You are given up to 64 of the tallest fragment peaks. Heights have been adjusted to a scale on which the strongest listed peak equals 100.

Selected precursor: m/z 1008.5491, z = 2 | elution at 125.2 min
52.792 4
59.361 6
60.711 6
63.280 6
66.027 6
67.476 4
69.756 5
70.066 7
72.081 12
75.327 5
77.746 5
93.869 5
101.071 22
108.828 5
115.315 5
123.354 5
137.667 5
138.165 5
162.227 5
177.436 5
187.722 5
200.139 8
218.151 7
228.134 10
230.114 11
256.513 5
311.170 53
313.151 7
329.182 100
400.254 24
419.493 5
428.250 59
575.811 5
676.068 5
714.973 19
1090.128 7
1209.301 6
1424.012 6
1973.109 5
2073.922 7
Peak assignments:
m/z 218.151: y2
m/z 329.182: b3
m/z 428.250: b4
m/z 200.139: y2-H2O
m/z 311.170: b3-H2O
m/z 400.254: a4
m/z 228.134: int. QV
m/z 230.114: int. TQ
m/z 70.066: imm(P)
m/z 72.081: imm(V)
m/z 101.071: imm(Q)
Sequences that fit:
1) VTQVPIQTSLVDWSLMAK	60%
Neutral mass: 2015.084 Da

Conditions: Source species: Cryptococcus neoformans VNI. Sample details: strain: clinical isolate 2807 (VNI); material: cytoplasmic protein extract of yeast cells; medium: minimal medium. The sample was digested using trypsin. Analysis was carried out on Q Exactive HF.